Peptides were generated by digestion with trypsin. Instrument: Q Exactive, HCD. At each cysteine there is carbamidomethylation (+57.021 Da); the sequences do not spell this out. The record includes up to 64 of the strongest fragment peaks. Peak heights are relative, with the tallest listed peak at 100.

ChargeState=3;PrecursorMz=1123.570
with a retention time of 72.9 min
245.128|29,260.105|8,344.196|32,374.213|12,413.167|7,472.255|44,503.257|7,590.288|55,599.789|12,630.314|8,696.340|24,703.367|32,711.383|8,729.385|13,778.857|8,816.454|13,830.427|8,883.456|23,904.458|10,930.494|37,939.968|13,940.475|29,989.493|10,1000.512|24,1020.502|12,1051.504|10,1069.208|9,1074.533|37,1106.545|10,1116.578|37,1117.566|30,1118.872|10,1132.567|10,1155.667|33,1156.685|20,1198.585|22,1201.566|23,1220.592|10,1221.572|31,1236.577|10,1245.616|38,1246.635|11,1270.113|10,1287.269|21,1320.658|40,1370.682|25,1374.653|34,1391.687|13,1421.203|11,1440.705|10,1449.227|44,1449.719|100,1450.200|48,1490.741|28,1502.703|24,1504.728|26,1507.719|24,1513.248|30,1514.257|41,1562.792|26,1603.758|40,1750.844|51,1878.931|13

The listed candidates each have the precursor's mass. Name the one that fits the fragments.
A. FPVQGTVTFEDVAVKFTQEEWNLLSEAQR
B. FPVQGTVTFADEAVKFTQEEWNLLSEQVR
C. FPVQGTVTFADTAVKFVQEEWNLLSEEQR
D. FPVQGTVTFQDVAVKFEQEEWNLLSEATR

It is A, FPVQGTVTFEDVAVKFTQEEWNLLSEAQR. In terms of matched b and y ions, the counts are 31 for A, 11 for B, 11 for C and 14 for D.

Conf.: 0.90
Not ruled out: PFVQGTVTFEDVAVKFTQEEWNLLSEAQR (confidence 0.10)
Fragment matches (top candidate): 245.128 b2, 344.196 b3, 374.213 y3, 472.255 b4, 503.257 y4, 590.288 y5, 630.314 b6, 703.367 y6, 711.383 b7-H2O, 729.385 b7, 816.454 y7, 830.427 b8, 883.456 b16++, 930.494 y8, 939.968 y15++, 940.475 y15++ 13C, 989.493 y16++, 1074.533 y28+++, 1106.545 b10, 1116.578 y9, 1117.566 precursor-H2O+++, 1221.572 b11, 1245.616 y10, 1270.113 y21++, 1320.658 b12, 1374.653 y11, 1391.687 b13, 1440.705 y25-NH3++, 1449.227 y25++, 1449.719 y25++ 13C, 1490.741 b14, 1502.703 y12, 1504.728 y26-NH3++, 1513.248 y26++, 1562.792 y27++, 1603.758 y13, 1750.844 y14, 1878.931 y15